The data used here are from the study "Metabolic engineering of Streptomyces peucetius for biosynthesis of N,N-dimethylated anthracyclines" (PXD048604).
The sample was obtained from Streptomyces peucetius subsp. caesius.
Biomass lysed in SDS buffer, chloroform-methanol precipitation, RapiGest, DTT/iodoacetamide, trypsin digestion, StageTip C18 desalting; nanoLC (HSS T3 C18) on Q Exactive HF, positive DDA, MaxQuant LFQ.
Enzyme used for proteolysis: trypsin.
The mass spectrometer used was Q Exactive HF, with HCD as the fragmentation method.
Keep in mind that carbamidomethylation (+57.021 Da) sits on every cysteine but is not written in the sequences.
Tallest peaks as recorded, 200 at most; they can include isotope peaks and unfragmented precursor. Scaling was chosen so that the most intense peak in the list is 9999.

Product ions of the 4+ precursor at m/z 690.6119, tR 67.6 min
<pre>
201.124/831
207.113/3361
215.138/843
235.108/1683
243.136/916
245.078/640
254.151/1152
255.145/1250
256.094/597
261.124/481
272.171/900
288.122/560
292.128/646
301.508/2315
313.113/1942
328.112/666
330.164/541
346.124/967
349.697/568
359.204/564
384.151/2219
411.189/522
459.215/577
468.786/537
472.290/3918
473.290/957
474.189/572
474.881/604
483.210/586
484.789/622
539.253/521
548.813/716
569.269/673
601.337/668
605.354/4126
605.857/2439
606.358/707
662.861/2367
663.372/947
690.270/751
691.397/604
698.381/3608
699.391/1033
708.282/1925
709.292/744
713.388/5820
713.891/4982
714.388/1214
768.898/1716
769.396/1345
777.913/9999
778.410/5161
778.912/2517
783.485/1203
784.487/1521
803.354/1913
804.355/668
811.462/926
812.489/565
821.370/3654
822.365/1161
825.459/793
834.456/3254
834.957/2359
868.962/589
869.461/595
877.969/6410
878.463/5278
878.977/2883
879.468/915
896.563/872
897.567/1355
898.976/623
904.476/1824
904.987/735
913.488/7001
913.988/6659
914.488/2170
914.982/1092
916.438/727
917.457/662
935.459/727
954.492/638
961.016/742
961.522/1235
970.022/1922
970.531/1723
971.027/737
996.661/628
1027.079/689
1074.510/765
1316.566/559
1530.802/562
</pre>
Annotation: internal SL 201.124, a2 207.113, internal EL-28 215.138, b2 235.108, internal EL 243.136, internal DE 245.078, y2-17 255.145, y2 272.171, internal ATD 288.122, b3 292.128, internal TDE-18 328.112, internal SLE 330.164, internal TDE 346.124, y6^2+ 349.697, y3 359.204, y4 472.290, y4 isotope 473.290, y9^2+ 548.813, y5 601.337, y10^2+ 605.354, y10^2+ isotope 605.857, y10^2+ 2nd isotope 606.358, y11^2+ 662.861, y6 698.381, y6 isotope 699.391, b7 708.282, b7 isotope 709.292, y12^2+ 713.388, y12^2+ isotope 713.891, y12^2+ 2nd isotope 714.388, y13-18^2+ 768.898, y13-18^2+ isotope 769.396, y13^2+ 777.913, y13^2+ isotope 778.410, y13^2+ 2nd isotope 778.912, b8-18 803.354, b8-18 isotope 804.355, y7 811.462, b8 821.370, y14-18^2+ 825.459, y14^2+ 834.456, y14^2+ isotope 834.957, y15-18^2+ 868.962, y15-18^2+ isotope 869.461, y15^2+ 877.969, y15^2+ isotope 878.463, y16-18^2+ 904.476, y16^2+ 913.488, y16^2+ isotope 913.988, y16^2+ 2nd isotope 914.488, y16^2+ 3rd isotope 914.982, b9-18 916.438, y17-18^2+ 961.016, y17-17^2+ 961.522, y17^2+ 970.022, y17^2+ isotope 970.531, y17^2+ 2nd isotope 971.027, b11-18 1074.510
Leading candidate: YAGATDELLASLETDLERLPEISPR
Confidence in the match: 99%
Other possibilities: n/a
Modified residues: none
Formula: C120H195N31O43
Calculated monoisotopic mass: 2758.4025 Da
Share of listed intensity explained: 79%
Bond coverage: 18 of 24
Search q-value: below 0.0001
Order taken from the database: Y1-A2, A4-E7, E17-R18, P24-R25